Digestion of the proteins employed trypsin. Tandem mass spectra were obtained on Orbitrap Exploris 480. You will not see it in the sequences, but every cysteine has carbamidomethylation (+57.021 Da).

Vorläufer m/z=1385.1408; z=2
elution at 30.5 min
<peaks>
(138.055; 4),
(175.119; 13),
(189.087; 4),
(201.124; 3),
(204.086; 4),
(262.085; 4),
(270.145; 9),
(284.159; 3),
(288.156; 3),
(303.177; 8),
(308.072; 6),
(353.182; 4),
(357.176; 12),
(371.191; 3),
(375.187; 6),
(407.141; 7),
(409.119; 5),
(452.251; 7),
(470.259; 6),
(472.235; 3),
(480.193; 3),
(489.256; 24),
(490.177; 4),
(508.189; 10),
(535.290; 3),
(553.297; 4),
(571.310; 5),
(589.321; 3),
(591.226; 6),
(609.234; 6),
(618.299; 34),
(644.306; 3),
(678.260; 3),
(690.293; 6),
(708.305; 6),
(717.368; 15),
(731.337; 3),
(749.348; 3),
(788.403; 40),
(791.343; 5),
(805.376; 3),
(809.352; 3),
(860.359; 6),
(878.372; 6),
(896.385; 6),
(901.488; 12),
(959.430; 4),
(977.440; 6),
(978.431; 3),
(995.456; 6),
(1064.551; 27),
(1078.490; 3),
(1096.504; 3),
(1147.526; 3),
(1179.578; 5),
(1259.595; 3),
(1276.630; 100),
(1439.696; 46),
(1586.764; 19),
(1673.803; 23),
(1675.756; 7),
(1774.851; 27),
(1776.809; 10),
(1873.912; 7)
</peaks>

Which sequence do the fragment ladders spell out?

The precursor m/z of 1385.1408 at charge 2+ translates to a neutral mass of 2768.267 Da.

y ions read from the C-terminal end; the starting point is water plus a proton (19.018):
y1 175.119: +156.101 = R
y2 303.177: +128.058 = Q
y3 489.256: +186.079 = W
y4 618.299: +129.043 = E
y5 717.368: +99.069 = V
y6 788.403: +71.035 = A
y7 901.488: +113.085 = L/I
y8 1064.551: +163.063 = Y
y9 1179.578: +115.027 = D
y10 1276.630: +97.052 = P
y11 1439.696: +163.066 = Y
y12 1586.764: +147.068 = F
y13 1673.803: +87.039 = S
y14 1774.851: +101.048 = T
y15 1873.912: +99.061 = V
What remains between the final y ion and the whole peptide (MH+)? 895.36 = residues left unassigned

Beginning at a proton (1.007), read the b ions from the N-terminus:
b2 189.087: +188.080 = a gap that fits G + M, or S + T (order open)
b3 288.156: +99.069 = V
b4 375.187: +87.031 = S
b6 589.321: +214.134 = a gap that fits L/I + T (order open)
b7 749.348: +160.027 = C(+57.02)
b8 896.385: +147.037 = M(+15.99)
b9 995.456: +99.071 = V
b10 1096.504: +101.048 = T

Combined: [gap 188.080]VS[gap 214.134]CM(+15.99)VTSFYPDYLAVEWQR. These steps give only the mass of each gap. L = Leu or Ile.

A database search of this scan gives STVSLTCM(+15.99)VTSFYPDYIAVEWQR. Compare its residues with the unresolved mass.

ST accounts for the 188.080 gap (calc. 188.080).
LT accounts for the 214.134 gap (calc. 214.132).
Whole peptide: calculated 2768.283 Da, measured 2768.267.

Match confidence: 90%
Fragment assignments: y10 1276.630 | y11 1439.696 | y6 788.403 | y4 618.299 | y14 1774.851 | y8 1064.551 | y3 489.256 | y13 1673.803 | y12 1586.764 | y5 717.368 | y1 175.119 | b4-H2O 357.176 | y7 901.488 | int(TCM(+15.99)V) 508.189 | b3-H2O 270.145 | y2 303.177 | int(CM(+15.99)V) 407.141 | y15 1873.912 | b8-H2O 878.372 | b4 375.187 | int(CM(+15.99)) 308.072 | b5-H2O 470.259 | b8 896.385 | b9 995.456 | b9-H2O 977.440 | b6-H2O 571.310 | int(TCM(+15.99)) 409.119 | y9 1179.578 | b2 189.087 | int(TC) 262.085 | b7-H2O 731.337 | b6 589.321 | b10-H2O 1078.490 | b3 288.156 | int(TV) 201.124 | y10-NH3 1259.595 | b7 749.348 | b10 1096.504 | y3-NH3 472.235